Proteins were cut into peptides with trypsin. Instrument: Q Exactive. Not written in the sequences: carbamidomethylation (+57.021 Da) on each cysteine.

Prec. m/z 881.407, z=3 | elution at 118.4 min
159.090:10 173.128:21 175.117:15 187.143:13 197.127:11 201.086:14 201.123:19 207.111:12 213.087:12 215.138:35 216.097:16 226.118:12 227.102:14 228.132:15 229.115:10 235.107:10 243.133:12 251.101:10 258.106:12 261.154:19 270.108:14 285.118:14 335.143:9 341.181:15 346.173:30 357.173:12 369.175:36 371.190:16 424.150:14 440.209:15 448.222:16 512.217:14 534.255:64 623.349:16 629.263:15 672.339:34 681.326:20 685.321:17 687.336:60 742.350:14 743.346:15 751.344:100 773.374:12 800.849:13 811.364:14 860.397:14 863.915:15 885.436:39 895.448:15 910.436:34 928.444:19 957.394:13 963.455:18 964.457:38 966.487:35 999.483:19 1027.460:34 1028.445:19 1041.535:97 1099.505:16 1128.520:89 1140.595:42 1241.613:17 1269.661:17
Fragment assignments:
| m/z | ion |
|---|---|
| 751.344 | y7 |
| 1027.460 | y9 +FE |
| 235.107 | b2 +AY |
| 629.263 | b5 +HEQ |
| 742.350 | b6 +L |
| 928.444 | b8 +SV |
| 999.483 | b9 +A |
| 1128.520 | b10 +E |
| 1241.613 | b11 +I |
| 201.123 | y2-NH3 |
| 963.455 | y9-CH4SO |
| 811.364 | b7-H2O |
| 910.436 | b8-H2O |
| 207.111 | a2 |
| 371.190 | int EQL |
Potential peptides:
1) AYHEQLSVAEITN[+0.9840]ASFEPASM[+15.9949]MAK [medium, 80%]
2) other [very low, 20%]
Neutral mass: 2641.199 Da